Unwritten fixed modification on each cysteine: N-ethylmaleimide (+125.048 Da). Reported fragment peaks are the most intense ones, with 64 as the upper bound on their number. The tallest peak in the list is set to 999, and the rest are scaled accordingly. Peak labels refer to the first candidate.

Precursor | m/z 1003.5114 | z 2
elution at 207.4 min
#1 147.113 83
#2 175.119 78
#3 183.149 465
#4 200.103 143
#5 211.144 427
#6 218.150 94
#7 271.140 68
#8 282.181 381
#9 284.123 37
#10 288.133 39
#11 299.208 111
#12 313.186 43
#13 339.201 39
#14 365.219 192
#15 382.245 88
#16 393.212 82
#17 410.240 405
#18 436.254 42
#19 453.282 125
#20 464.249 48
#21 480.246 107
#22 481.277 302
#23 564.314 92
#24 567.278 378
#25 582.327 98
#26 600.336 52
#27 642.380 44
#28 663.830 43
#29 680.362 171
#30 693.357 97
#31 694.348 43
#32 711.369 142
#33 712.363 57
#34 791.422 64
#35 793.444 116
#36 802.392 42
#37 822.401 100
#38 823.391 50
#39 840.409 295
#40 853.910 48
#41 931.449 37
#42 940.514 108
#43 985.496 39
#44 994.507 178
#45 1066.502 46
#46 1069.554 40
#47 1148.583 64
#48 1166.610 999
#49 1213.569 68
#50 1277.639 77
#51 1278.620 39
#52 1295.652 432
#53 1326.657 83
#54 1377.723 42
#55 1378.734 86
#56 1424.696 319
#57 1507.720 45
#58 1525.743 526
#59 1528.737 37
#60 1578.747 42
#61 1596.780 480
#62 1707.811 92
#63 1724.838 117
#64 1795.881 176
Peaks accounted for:
- y1, 147.113
- y2, 218.150
- y3, 365.219
- y4, 480.246
- y5, 567.278
- y6, 680.362
- y7, 793.444
- y8, 940.514
- y9, 1069.554
- y10, 1166.610
- y11, 1295.652
- y12, 1424.696
- y13, 1525.743
- y14, 1596.780
- y15, 1724.838
- y16, 1795.881
- b2, 211.144
- b3, 282.181
- b4, 410.240
- b5, 481.277
- b6, 582.327
- b7, 711.369
- b8, 840.409
- b10, 1066.502
- b11, 1213.569
- b12, 1326.657
- y11-H2O, 1277.639
- y11-NH3, 1278.620
- y13-H2O, 1507.720
- y15-NH3, 1707.811
- y15-H2O 2+, 853.910
- b4-NH3, 393.212
- b5-NH3, 464.249
- b6-H2O, 564.314
- b7-H2O, 693.357
- b8-H2O, 822.401
- b8-NH3, 823.391
- a2, 183.149
- a4, 382.245
- a5, 453.282
- prec-H2O 2+, 994.507
- int AQ, 200.103
- int AQA, 271.140
- int LAQ, 313.186
- int PEFLI, 600.336
Possible identities:
1) PLAQATEEPEFLISDFAK	99%
PTMs: none; Calculated monoisotopic mass: 2005.0044 Da; Error: +1.9 ppm; Share of listed intensity explained: 90%; Bond coverage: 16 of 17; Protein match: E1 ubiquitin-activating enzyme (Uba1, Q8T0L3); Species: Drosophila melanogaster; Precursor neutral mass: 2005.008 Da; Residues whose order the peaks leave open: P1-L2

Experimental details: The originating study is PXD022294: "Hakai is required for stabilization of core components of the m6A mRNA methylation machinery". Species of origin: Drosophila melanogaster. Recorded for this sample: strain: S2R+; material: cells; genotype: control knockdown (lacZ dsRNA). Protease for the digest: trypsin. Instrument: Q Exactive Plus; fragmentation: HCD.